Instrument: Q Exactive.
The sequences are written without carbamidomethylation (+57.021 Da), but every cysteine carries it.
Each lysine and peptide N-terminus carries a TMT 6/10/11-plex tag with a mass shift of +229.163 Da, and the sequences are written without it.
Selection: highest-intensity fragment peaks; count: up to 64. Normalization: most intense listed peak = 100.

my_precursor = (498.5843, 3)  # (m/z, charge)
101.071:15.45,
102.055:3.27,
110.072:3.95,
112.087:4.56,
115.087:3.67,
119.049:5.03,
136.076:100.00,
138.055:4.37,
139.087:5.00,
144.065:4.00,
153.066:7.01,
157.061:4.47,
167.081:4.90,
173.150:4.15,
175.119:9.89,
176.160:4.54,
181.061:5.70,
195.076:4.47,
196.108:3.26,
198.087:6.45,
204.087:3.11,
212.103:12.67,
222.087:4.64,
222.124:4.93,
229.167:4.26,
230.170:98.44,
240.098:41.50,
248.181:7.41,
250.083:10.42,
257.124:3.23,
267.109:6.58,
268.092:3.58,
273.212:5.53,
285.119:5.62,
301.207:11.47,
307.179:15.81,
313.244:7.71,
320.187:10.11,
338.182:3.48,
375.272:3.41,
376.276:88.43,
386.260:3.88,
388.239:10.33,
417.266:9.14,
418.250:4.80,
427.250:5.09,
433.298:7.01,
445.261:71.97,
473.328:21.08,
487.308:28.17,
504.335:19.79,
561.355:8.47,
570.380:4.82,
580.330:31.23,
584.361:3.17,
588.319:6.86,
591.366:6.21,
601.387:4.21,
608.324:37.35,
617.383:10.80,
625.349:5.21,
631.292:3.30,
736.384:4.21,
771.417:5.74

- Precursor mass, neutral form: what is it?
  1492.731 Da, the result of (m/z minus 1.00728) times 3.

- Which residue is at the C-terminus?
  Lysine, written K.

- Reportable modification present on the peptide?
  Affirmative: phosphorylation on S6.

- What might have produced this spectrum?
  ASGYQS[Phospho]SQK
Match confidence: high, 95%
Lower-ranked matches: ASGYQSS[Phospho]QK - very low, 5%
These differ only in where the modification sits.

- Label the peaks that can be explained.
  immonium Q 101.071, immonium Y 136.076, whole tag 230.170, a1 273.212, b1 301.207, y1 376.276, b2 388.239, a3 417.266, b3-H2O 427.250, b3 445.261, y2-NH3 487.308, y2 504.335, a4 580.330, y3 591.366, b4 608.324, b5 736.384

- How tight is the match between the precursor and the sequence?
  Expected m/z 498.5849; deviation -1.2 ppm.

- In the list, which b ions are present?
  b1, b2, b3, b4 and b5.

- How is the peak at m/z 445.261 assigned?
  m/z 445.261: b3, the first 3 residues (ASG), charge 1+.

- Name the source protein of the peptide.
  Hepatoma-derived growth factor (HDGF, P51858), residues 97 to 105.